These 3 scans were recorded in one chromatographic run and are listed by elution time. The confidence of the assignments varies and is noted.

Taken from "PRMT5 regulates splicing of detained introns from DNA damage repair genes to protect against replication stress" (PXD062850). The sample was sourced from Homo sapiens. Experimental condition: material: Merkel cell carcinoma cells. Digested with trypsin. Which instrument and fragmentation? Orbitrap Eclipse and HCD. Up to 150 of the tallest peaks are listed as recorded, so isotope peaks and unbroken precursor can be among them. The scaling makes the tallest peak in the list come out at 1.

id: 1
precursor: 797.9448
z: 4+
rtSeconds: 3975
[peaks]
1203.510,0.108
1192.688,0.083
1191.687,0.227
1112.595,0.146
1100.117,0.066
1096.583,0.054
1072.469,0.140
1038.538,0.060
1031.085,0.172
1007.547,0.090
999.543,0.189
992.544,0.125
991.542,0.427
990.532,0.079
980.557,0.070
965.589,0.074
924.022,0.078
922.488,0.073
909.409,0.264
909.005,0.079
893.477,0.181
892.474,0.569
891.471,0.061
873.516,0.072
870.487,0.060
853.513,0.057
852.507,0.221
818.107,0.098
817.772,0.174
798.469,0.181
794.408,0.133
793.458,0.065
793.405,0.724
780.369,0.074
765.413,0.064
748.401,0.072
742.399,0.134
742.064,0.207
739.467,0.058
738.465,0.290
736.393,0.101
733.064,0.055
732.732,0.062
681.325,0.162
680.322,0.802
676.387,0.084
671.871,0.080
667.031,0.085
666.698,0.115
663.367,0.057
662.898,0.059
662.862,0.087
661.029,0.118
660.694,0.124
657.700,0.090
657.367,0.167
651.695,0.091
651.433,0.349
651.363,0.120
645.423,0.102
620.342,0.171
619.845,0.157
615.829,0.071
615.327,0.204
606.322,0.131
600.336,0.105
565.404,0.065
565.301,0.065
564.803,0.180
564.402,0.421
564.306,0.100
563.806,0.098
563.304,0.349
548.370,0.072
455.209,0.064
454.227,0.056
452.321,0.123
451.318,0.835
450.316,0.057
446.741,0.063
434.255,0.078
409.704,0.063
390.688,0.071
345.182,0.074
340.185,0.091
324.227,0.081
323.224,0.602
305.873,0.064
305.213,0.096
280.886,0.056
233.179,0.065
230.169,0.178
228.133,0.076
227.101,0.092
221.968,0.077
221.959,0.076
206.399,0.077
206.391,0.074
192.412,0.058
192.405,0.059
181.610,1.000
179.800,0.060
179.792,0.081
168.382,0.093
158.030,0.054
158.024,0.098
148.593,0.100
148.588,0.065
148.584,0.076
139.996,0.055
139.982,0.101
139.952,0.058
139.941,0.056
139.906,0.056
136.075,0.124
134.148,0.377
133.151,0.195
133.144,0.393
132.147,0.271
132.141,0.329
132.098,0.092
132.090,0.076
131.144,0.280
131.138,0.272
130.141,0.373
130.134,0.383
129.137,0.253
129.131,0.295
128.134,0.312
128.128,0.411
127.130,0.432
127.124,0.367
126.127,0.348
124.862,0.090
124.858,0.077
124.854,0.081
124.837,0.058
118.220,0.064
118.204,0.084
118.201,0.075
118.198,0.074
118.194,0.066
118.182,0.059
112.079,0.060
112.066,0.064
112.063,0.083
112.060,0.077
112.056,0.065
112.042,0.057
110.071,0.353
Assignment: unassigned

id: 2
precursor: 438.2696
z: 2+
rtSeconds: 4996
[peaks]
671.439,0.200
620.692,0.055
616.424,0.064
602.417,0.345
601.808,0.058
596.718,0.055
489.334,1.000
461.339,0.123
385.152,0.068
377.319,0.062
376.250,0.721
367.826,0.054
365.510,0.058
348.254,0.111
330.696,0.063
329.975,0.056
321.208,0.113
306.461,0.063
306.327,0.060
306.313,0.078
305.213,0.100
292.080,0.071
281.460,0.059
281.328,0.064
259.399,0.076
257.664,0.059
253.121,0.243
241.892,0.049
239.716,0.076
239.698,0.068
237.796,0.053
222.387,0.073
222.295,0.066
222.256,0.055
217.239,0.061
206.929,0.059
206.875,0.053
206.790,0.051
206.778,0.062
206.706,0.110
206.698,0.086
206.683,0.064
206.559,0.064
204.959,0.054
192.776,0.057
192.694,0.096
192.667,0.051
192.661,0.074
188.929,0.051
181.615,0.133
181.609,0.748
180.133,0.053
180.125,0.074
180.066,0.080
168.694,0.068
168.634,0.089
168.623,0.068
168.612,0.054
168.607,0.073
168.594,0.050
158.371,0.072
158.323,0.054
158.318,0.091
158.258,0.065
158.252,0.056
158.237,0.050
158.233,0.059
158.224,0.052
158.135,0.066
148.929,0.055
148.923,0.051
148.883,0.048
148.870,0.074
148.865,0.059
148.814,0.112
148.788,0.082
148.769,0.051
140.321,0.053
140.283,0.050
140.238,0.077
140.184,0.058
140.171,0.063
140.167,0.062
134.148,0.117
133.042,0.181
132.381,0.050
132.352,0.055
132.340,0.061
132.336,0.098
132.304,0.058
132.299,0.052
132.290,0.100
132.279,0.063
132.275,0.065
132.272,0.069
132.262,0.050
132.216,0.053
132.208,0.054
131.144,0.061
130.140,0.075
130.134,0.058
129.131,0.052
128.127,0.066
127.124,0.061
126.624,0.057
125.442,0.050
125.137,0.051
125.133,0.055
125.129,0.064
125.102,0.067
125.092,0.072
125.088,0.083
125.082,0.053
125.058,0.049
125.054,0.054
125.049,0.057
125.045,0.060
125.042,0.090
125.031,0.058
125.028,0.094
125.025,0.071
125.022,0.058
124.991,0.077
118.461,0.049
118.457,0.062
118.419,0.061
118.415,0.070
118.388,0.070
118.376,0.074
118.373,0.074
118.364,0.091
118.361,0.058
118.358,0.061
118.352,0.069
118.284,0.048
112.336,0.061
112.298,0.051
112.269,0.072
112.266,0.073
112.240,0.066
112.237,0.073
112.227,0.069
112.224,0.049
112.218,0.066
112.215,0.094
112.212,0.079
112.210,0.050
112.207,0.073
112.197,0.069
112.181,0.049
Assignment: not identified

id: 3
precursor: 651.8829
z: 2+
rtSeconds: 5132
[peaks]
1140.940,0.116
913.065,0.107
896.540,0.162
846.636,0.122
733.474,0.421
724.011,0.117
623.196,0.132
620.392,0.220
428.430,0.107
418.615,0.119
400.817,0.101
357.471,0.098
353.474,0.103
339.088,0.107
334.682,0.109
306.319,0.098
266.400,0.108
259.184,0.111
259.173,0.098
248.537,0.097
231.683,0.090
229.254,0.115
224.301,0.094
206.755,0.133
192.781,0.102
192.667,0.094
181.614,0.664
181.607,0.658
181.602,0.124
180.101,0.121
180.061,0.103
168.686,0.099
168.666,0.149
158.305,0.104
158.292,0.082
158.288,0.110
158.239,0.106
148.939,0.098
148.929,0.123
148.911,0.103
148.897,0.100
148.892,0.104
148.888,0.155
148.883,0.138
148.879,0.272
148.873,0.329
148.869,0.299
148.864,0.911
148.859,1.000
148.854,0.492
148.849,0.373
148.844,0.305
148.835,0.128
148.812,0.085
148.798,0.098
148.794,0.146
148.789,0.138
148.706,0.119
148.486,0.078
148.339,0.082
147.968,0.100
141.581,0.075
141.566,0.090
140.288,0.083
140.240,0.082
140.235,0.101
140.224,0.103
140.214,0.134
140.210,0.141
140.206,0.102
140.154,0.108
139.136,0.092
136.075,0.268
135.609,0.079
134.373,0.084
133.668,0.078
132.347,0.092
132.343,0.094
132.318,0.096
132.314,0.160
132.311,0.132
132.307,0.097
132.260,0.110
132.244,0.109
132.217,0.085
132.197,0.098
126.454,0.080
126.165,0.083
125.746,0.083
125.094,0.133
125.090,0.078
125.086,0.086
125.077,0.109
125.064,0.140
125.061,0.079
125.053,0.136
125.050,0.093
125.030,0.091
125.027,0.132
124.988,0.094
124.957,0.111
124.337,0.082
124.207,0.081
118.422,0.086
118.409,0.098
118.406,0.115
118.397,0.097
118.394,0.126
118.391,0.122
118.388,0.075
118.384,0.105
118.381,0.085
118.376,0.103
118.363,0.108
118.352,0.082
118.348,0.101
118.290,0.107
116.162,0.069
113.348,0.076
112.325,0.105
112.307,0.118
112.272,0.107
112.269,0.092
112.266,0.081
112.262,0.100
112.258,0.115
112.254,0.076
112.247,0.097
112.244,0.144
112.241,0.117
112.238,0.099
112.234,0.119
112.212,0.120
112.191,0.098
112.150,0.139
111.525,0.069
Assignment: unassigned